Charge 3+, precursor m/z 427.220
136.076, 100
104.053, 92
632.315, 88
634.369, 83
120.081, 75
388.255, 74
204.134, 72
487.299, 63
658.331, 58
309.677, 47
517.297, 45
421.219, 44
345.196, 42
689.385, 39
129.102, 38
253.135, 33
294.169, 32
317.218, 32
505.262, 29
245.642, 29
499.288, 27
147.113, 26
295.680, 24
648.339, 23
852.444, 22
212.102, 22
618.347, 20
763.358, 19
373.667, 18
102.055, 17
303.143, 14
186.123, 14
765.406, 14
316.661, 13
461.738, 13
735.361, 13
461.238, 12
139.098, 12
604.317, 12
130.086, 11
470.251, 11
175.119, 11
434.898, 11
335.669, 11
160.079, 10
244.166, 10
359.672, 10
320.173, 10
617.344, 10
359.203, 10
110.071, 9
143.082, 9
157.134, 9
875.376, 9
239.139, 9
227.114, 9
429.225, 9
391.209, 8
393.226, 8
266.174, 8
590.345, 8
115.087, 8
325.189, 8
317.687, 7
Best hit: YRTPNMEALGK (firm)
Theoretical neutral mass: 1278.6391 Da | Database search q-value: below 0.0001 | Species: Akkermansia muciniphila | Observed mass: 1278.638 Da | Residues the ladder does not order: Y1-R2, P4-N5
Assignments: immonium Y = 136.08 | immonium M = 104.05 | b(5) = 632.32 | y(4) = 388.26 | y(2) = 204.13 | y(5) = 517.30 | b(3) = 421.22 | y(1)-H2O = 129.10 | y(3) = 317.22 | y(5)-H2O = 499.29 | y(1) = 147.11 | y(6) = 648.34 | int(PN) = 212.10 | b(6) = 763.36 | b(6)-NH3 2+ = 373.67 | immonium E = 102.06 | b(2)-NH3 = 303.14 | y(2)-H2O = 186.12 | b(5) 2+ = 316.66 | a(6) = 735.36 | a(5) = 604.32 | y(1)-NH3 = 130.09 | b(2) = 320.17 | b(7)-NH3 = 875.38 | a(3) = 393.23
Apparently also in the isolation window: RHPNIAYSMFSRPK/4 at m/z 426.73, with y(2) = 244.17 | b(2) = 294.17 | y(4) = 487.30 | b(4) = 505.26 | b(5) = 618.35 | y(5) = 634.37 | b(6) = 689.39 | y(6) = 765.41 | b(7) = 852.44

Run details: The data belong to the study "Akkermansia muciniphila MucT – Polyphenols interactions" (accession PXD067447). This one is from Akkermansia muciniphila ATCC BAA-835. Sample conditions: strain: MucT (ATCC BAA-835); material: cells; medium: basal medium; treatment: vehicle control; time: 12 h. Digestion: trypsin. Note that the data were acquired on Orbitrap Exploris 480 with HCD fragmentation.